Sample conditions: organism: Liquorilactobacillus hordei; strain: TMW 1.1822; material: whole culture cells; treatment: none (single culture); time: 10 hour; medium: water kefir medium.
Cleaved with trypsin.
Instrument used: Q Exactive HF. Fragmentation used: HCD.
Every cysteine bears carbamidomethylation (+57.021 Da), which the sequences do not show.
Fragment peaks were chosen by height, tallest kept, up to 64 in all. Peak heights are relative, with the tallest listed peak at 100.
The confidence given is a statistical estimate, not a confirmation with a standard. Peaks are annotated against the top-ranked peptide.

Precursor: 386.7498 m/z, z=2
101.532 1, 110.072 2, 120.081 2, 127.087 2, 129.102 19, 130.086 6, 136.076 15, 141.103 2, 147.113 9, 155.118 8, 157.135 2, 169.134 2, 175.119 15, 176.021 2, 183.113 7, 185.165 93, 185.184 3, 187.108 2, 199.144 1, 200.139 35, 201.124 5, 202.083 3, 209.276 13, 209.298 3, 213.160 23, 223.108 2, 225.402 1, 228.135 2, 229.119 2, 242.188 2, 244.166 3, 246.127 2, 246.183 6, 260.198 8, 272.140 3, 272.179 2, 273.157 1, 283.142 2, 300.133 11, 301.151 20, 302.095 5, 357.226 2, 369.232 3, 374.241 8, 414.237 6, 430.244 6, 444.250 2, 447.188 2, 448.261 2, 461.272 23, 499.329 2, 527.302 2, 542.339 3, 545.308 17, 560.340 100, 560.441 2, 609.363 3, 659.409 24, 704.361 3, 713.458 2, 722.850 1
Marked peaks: y1 (147.113); y2 (260.198); y3 (374.241); y4 (461.272); y5 (560.340); y6 (659.409); b2 (213.160); y1-H2O (129.102); y1-NH3 (130.086); y2-H2O (242.188); y4-NH3 (444.250); b6-NH3 (609.363); a2 (185.165); int(VS) (187.108); int(VV) (199.144); int(NL-CO) (200.139); int(SN) (202.083); int(NL) (228.135); int(VSN-H2O) (283.142); int(VSN) (301.151); int(VSNL) (414.237)
Candidates, best first:
  LVVSNLK [almost certain]
PTMs: none; Mass error: -0.5 ppm; Cleavages seen: 6 of 6; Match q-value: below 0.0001; Protein: cysteine-S-conjugate beta-lyase (BSQ49_09950, A0A3S6QQV0); Position in protein: 138-144; Species: Liquorilactobacillus hordei; Measured neutral mass: 771.485 Da